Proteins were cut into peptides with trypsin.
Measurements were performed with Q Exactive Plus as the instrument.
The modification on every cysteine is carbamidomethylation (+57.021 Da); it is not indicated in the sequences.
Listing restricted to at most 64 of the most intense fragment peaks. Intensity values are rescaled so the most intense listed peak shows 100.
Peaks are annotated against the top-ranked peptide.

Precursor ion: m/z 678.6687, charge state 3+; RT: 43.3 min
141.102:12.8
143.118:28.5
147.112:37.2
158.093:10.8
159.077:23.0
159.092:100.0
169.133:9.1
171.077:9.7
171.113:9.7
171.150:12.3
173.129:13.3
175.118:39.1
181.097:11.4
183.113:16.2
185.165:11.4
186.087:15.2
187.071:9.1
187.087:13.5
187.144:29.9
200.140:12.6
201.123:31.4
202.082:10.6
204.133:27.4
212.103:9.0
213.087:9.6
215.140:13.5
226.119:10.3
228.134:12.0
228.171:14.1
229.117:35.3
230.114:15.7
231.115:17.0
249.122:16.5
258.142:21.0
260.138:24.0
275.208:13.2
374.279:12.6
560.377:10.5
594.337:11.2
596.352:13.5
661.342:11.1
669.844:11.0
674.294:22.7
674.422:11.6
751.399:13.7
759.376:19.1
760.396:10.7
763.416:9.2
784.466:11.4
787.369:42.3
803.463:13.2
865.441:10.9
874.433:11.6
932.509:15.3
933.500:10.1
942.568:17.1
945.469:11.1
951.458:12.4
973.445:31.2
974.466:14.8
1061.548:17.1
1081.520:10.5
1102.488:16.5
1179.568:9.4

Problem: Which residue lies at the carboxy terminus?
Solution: Residue: lysine (K).

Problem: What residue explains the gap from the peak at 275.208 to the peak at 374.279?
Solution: Peak-to-peak difference 99.071; matches valine (V), residue mass 99.068.

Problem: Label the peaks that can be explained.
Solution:
* 147.112 = y1 +K
* 275.208 = y2 +K
* 374.279 = y3 +V
* 560.377 = y5 +SV
* 674.422 = y6 +N
* 803.463 = y7 +E
* 932.509 = y8 +E
* 1061.548 = y9 +E
* 674.294 = b5
* 787.369 = b6 +L
* 973.445 = b7 +W
* 1102.488 = b8 +E
* 260.138 = a2
* 759.376 = a6
* 159.092 = imm. W

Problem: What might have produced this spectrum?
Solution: TWDRDLWEEENSVVKK
Certainty: firm
Alternatives: none found

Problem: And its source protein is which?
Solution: Thioredoxin domain-containing protein (PTTT1_LOCUS42980, A0A8J9TVJ6), residues 7 to 22.